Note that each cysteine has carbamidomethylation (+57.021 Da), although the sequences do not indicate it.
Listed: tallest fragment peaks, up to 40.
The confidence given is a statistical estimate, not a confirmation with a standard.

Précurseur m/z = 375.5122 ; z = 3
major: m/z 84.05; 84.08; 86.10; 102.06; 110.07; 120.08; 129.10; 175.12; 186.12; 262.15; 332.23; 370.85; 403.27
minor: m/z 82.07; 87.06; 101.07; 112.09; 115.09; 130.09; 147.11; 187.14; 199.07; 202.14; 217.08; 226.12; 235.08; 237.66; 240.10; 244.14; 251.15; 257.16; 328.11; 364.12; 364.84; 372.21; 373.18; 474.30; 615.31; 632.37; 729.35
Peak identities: y1 +K 147.11 | y3 +GK 332.23 | y4 +A 403.27 | y4²⁺ 202.14 | y5 +A 474.30 | y5²⁺ 237.66 | y7 +SA 632.37 | b2 +M[Oxidation]S 235.08 | b3 +E 364.12 | y1-H2O 129.10 | y1-NH3 130.09 | y8-H2O²⁺ 372.21 | int(AGK) 257.16 | imm E-H2O 84.05 | imm K-NH3 84.08 | imm E 102.06
Top hit: M[Oxidation]SEESAAAGKK
Est. probability: 0.99
Molecular formula: C44H77N13O19S | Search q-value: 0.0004

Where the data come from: Digested with trypsin. How were the spectra acquired? On Q Exactive HF, using HCD.